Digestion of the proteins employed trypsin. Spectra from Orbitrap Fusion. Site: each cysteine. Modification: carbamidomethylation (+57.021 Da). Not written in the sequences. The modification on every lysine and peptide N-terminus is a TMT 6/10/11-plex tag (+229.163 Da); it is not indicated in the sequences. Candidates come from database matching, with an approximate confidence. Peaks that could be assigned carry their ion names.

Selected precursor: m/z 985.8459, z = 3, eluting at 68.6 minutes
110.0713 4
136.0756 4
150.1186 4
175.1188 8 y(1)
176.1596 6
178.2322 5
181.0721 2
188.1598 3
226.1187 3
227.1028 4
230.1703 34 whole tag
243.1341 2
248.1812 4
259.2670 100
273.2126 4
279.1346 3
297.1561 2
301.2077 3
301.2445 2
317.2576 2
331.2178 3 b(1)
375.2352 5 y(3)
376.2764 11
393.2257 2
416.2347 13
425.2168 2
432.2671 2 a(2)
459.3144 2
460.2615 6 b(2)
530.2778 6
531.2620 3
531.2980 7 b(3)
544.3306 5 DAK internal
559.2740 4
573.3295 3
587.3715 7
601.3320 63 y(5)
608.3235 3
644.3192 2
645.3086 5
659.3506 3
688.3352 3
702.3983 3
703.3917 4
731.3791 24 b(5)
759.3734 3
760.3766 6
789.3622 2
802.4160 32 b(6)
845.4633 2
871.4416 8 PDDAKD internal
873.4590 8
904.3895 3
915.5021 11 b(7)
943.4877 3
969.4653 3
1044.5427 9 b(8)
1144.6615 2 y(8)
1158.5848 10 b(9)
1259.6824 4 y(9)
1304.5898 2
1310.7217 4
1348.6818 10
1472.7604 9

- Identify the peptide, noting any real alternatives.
  TEAAEALENVNLPDDAKDPEISR - very high, 99%

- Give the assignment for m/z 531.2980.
  That's b(3) at m/z 531.2980, in other words the first 3 residues (TEA), charge 1+.

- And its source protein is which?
  Swarming motility protein SwrC (swrC, O31501), residues 107 to 129.

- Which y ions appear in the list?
  y1, y3, y5, y8 and y9.